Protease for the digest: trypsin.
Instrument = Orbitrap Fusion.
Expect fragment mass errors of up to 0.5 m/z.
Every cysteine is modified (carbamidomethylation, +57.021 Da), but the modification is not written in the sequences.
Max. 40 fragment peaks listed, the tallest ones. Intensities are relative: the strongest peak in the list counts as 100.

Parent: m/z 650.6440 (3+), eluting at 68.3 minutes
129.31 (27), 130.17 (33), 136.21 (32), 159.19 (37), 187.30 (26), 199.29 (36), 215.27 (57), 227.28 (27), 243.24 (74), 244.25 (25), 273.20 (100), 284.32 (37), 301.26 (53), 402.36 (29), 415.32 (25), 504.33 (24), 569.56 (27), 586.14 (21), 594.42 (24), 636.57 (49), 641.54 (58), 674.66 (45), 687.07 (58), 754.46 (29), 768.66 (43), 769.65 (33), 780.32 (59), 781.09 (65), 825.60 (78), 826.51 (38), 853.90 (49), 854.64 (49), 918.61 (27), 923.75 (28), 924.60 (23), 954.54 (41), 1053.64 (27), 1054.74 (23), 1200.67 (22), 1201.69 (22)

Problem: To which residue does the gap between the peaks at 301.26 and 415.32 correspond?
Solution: Gap of 114.06 observed, consistent with residue mass 114.04 for asparagine (N).

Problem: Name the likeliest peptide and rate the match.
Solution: NWNYTAFVEAIHNGEGK (high, 99%)

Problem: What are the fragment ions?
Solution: [(130.17, "y1-NH3"), (136.21, "Y immonium"), (159.19, "W immonium"), (187.30, "y2-NH3"), (273.20, "a2"), (301.26, "b2"), (415.32, "b3"), (504.33, "y5"), (636.57, "y12²⁺"), (641.54, "y6"), (687.07, "y13²⁺"), (754.46, "y7"), (768.66, "y14²⁺"), (781.09, "b13²⁺"), (825.60, "y15²⁺ or y8"), (918.61, "y16²⁺"), (954.54, "y9"), (1053.64, "y10"), (1054.74, "y10+i"), (1200.67, "y11")]

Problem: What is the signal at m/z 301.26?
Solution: You are looking at b2 at m/z 301.26, which corresponds to the first 2 residues (NW), charge 1+.

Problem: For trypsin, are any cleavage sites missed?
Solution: No.

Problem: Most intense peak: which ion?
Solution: The peak at m/z 273.20 is the ion a2, which here means the first 2 residues (NW), charge 1+, minus CO.

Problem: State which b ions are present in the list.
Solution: b2, b3 and b13.